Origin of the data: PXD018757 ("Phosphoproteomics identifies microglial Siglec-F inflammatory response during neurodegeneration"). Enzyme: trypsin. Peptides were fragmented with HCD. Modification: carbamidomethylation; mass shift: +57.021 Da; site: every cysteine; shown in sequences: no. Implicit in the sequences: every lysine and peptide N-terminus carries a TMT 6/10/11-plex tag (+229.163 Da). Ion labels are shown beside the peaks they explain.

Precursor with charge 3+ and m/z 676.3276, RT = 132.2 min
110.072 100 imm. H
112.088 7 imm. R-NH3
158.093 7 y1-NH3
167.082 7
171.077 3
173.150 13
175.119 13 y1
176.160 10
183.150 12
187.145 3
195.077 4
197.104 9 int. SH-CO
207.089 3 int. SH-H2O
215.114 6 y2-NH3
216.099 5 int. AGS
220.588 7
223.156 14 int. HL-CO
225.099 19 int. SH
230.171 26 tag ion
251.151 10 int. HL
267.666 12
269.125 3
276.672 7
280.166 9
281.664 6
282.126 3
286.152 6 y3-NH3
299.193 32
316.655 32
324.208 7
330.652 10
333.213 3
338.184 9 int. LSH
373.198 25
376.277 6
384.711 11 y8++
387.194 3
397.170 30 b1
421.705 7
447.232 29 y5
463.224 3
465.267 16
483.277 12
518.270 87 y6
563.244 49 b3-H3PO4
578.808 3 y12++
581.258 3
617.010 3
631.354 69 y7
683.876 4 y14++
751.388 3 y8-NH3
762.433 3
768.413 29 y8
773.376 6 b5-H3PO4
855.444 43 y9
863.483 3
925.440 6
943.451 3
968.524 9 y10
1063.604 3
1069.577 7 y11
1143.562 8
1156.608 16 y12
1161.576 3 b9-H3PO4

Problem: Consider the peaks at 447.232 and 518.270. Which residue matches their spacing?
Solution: A gap of 71.038 fits alanine (A), residue mass 71.037.

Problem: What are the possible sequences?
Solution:
  S[+79.9663]PS[+79.9663]PISTLSHLAGSAGR - 0.99